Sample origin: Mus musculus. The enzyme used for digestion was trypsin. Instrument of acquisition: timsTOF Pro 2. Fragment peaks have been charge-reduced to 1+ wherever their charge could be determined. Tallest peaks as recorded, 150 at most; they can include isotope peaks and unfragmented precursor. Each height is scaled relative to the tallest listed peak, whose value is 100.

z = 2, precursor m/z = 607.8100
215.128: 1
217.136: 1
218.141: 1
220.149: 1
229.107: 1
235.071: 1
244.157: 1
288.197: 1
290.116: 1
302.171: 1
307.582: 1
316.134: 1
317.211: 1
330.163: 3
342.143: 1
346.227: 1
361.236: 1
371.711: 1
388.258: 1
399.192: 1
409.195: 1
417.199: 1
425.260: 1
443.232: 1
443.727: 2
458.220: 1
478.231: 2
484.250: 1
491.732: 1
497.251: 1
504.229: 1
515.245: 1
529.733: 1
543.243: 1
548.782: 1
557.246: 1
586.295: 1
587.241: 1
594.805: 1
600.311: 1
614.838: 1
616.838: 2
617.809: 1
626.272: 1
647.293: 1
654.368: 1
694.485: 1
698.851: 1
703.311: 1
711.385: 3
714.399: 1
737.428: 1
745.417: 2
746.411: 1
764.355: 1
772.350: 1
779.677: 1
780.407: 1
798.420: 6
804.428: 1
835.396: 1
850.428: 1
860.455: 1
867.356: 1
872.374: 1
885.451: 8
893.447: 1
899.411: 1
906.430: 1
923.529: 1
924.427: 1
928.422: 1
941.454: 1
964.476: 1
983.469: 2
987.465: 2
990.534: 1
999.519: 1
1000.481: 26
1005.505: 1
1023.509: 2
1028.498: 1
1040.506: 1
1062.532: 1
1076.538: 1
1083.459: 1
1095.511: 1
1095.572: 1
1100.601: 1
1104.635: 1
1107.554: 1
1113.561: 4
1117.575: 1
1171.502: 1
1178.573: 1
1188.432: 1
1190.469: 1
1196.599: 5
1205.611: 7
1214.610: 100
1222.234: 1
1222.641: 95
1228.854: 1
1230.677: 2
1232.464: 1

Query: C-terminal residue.
Arginine, R.

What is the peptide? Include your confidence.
{"TLDSSGTQHLR": "99%"}

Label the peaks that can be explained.
288.20  y2
425.26  y3
654.37  y5
711.39  y6
798.42  y7
885.45  y8
443.23  y8++
1000.48  y9
1113.56  y10
330.16  b3
417.20  b4
504.23  b5
1040.51  b10
780.41  y7-H2O
491.73  y9-H2O++
399.19  b4-H2O
543.24  b6-H2O
772.35  b8-H2O
302.17  a3
1214.61  precursor

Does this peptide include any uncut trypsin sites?
None.

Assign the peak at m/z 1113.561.
The ion y10 accounts for m/z 1113.561: the last 10 residues (LDSSGTQHLR), charge 1+.